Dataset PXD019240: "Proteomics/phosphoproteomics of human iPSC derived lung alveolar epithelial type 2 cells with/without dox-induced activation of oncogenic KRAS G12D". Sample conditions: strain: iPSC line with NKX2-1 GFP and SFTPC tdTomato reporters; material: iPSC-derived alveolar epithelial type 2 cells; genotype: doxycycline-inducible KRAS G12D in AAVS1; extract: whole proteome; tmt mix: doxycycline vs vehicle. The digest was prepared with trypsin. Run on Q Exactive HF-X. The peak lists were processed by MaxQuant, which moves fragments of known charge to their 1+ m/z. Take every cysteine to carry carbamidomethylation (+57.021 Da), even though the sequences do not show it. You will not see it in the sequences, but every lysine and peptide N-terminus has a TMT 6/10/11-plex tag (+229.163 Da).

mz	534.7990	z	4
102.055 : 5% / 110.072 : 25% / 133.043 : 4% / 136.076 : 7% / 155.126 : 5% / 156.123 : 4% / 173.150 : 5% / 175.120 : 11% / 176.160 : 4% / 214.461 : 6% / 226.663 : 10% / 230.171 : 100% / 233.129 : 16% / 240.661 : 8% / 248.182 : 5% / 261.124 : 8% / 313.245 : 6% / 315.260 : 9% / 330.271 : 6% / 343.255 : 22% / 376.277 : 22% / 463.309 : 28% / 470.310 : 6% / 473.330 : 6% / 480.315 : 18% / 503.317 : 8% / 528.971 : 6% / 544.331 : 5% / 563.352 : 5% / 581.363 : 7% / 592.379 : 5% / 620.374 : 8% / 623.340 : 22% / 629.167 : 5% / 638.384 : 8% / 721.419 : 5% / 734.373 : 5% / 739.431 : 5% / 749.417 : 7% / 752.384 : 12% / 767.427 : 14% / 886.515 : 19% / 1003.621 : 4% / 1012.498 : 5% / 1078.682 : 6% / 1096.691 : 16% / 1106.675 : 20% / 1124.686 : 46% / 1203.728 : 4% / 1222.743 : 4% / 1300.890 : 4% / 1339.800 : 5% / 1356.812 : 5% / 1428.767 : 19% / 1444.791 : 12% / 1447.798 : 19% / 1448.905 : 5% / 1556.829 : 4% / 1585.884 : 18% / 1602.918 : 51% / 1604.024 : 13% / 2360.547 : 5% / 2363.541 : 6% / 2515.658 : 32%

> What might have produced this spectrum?
IHTGEKPYECSK (99%)

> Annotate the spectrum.
| m/z | ion |
|---|---|
| 102.055 | Imm-E |
| 110.072 | Imm-H |
| 133.043 | Imm-C(cam) |
| 136.076 | Imm-Y |
| 230.171 | intact tag |
| 240.661 | b2(2+) |
| 315.260 | a1 |
| 343.255 | b1 |
| 376.277 | y1 |
| 463.309 | y2 |
| 480.315 | b2 |
| 544.331 | int GEK |
| 563.352 | b3-18 |
| 581.363 | b3 |
| 620.374 | b4-18 |
| 623.340 | y3 |
| 638.384 | b4 |
| 734.373 | y4-18 |
| 739.431 | a5 |
| 749.417 | b5-18 |
| 752.384 | y4 |
| 767.427 | b5 |
| 1012.498 | y6 |
| 1096.691 | a6 |
| 1106.675 | b6-18 |
| 1124.686 | b6 |
| 1203.728 | b7-18 |

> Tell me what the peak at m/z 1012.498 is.
The identity of the m/z 1012.498 peak is y6: the last 6 residues (PYECSK), charge 1+.